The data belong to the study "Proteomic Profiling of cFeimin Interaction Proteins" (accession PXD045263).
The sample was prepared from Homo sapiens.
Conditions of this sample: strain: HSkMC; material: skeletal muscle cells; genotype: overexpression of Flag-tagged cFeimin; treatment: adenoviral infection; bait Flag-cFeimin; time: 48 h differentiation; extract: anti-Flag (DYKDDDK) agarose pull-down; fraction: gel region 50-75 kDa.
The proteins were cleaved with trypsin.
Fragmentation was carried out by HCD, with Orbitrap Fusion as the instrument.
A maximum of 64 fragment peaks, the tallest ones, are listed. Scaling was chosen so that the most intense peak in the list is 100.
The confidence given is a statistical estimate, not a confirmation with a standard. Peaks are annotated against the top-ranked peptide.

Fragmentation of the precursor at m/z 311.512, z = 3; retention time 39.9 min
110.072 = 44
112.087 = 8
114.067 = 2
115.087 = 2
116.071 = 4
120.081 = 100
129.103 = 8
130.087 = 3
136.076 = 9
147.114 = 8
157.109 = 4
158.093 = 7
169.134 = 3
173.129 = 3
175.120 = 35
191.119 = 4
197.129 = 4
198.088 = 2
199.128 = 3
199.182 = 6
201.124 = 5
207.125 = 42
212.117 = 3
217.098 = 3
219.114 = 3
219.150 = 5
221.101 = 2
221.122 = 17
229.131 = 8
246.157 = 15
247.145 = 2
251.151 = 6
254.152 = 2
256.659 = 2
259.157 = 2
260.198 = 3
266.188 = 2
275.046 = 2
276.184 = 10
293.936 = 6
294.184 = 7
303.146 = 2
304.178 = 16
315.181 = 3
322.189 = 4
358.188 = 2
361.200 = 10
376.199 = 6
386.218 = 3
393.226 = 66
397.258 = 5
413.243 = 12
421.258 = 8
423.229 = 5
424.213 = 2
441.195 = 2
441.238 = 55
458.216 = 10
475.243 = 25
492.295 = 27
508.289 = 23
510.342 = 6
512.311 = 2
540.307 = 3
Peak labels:
y1: 175.12
y2: 246.16
y3: 393.23
y4: 492.30
y5^2: 315.18
b2: 304.18
b3: 441.24
b3^2: 221.12
b4: 540.31
y1-H2O: 157.11
y1-NH3: 158.09
y2-NH3: 229.13
y3-NH3: 376.20
b3-H2O: 423.23
b3-NH3: 424.21
b3-H2O^2: 212.12
a2: 276.18
a3: 413.24
a4: 512.31
internal FA-CO: 191.12
internal FA: 219.11
internal VF-CO: 219.15
internal VF: 247.15
imm(H): 110.07
imm(R-NH3): 112.09
imm(F): 120.08
Assignment: RFHVFAR, 0.99
Intensity explained: 65% | Source protein: Small ribosomal subunit protein mS39 (PTCD3, Q96EY7) | Residues: 344-350 | Neutral mass: 931.514 Da | Order not shown by the fragments: R1-F2